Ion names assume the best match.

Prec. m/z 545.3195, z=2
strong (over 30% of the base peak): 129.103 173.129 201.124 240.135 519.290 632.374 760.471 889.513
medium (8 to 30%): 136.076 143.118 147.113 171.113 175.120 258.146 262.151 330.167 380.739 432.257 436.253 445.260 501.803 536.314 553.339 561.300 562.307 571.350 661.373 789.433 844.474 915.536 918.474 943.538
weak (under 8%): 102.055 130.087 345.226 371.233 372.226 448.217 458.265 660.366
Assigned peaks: 175.120 (y1), 345.226 (y3), 432.257 (y4), 519.290 (y5), 632.374 (y6), 760.471 (y7), 380.739 (y7++), 889.513 (y8), 445.260 (y8++), 501.803 (y9++), 201.124 (b2), 330.167 (b3), 458.265 (b4), 571.350 (b5), 372.226 (y7-NH3++), 436.253 (y8-H2O++), 553.339 (b5-H2O), 173.129 (a2), 536.314 (precursor-H2O++), 143.118 (int(GL-CO)), 171.113 (int(GL)), 240.135 (int(EK-H2O)), 258.146 (int(EK)), 371.233 (int(LEK)), 102.055 (immonium E)
Leading candidate: SLEKLSSGLR (confidence 99%)
Explained intensity: 78%
Source protein: Flagellin (SAMN02745219_02768, A0A1M6K292)
Location: 26-35

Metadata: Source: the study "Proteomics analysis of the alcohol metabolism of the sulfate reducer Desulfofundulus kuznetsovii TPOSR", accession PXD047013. Organism of origin: Desulfofundulus sp. TPOSR. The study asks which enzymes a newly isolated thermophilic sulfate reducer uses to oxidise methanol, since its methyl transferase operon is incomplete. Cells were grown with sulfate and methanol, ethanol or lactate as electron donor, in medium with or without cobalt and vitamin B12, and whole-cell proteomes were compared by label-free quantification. Conditions of this sample: strain: TPOSR (DSM 110707); genome: GCF_011393055.1; material: cells; treatment: lactate (20 mM) as electron donor; time: mid-exponential phase. Protein digestion was performed with trypsin. Which instrument and fragmentation? Orbitrap Exploris 480 and HCD.